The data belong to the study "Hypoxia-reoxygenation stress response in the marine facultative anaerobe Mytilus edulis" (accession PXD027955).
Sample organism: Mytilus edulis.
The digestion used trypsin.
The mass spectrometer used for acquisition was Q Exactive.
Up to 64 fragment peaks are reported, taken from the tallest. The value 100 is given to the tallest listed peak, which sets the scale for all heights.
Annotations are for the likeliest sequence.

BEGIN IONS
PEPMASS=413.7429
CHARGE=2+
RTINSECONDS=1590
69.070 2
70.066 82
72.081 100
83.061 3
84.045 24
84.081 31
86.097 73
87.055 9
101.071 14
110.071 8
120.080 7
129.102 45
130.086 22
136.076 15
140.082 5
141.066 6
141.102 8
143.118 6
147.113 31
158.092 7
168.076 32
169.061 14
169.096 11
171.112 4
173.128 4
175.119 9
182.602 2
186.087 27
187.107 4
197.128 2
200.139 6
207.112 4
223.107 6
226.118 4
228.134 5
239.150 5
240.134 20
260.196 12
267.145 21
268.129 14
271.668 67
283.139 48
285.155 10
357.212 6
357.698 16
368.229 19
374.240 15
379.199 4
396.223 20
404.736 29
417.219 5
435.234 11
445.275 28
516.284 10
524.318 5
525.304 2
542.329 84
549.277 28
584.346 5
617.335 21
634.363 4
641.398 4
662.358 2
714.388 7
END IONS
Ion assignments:
| m/z | ion |
|---|---|
| 70.066 | immonium P |
| 72.081 | immonium V |
| 84.045 | immonium Q-17 |
| 84.081 | immonium K-17 |
| 86.097 | immonium L/I |
| 87.055 | immonium N |
| 101.071 | a1 |
| 129.102 | y1-18 |
| 130.086 | y1-17 |
| 141.102 | internal-PA-28 |
| 147.113 | y1 |
| 158.092 | a2 |
| 168.076 | b2-18 |
| 169.061 | b2-17 |
| 169.096 | internal-PA |
| 186.087 | b2 |
| 197.128 | internal-VP |
| 200.139 | internal-NL-28 |
| 228.134 | internal-NL |
| 260.196 | y2 |
| 267.145 | b3-18 |
| 268.129 | b3-17 |
| 271.668 | y5(2+) |
| 283.139 | internal-PAN |
| 285.155 | b3 |
| 357.212 | y3-17 |
| 374.240 | y3 |
| 396.223 | internal-PANL |
| 404.736 | precursor-18(2+) |
| 435.234 | b5-18 |
| 445.275 | y4 |
| 525.304 | y5-17 |
| 542.329 | y5 |
| 549.277 | b6-18 |
| 641.398 | y6 |
| 662.358 | b7-18 |
What it could be:
1. QGVPANLK 99%
PTMs: none
Molecular formula: C36H63N11O11
Matched intensity: 82%
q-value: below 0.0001
Source protein: CD109 (MEDL_2887, A0A8S3PUP2)
Position in protein: 1439-1446
Measured neutral mass: 825.471 Da
Residues whose order the peaks leave open: Q1-G2
Probable co-eluting peptide: LPTVNQR (2+), giving y1 175.119, y3 417.219, y4 516.284, y5 617.335, y6 714.388